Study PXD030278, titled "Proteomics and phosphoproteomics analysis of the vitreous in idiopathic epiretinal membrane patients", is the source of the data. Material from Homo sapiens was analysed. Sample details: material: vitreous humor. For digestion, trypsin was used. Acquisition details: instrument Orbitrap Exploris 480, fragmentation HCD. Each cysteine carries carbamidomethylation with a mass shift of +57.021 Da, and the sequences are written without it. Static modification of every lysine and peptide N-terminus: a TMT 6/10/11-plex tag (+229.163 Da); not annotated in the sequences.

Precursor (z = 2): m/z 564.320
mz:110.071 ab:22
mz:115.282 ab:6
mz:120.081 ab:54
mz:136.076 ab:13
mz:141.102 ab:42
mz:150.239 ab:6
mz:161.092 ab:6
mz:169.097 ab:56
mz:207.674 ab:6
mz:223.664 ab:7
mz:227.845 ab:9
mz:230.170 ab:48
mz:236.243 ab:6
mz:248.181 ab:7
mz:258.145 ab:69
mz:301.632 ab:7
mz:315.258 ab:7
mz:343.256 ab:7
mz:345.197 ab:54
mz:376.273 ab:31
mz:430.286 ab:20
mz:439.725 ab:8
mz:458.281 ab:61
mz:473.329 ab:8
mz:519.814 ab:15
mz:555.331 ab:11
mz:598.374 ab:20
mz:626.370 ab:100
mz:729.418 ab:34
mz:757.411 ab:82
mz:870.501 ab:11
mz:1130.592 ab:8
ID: DIPAMLPAA
Estimated confidence: confident, 99%
PTMs: only the fixed ones; Elemental formula: C48[13C]4H87N10[15N]O14S; Matched intensity: 73%; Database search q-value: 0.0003; Organism: Homo sapiens; Neutral mass: 1126.625 Da
Fragment annotation: {"internal-PA-CO": 141.102, "y2": 161.092, "internal-PA": 169.097, "cleaved tag": 230.170, "y3": 258.145, "b1": 345.197, "a2": 430.286, "b2": 458.281, "b3": 555.331, "a4": 598.374, "b4": 626.370, "a5": 729.418, "b5": 757.411, "b6": 870.501}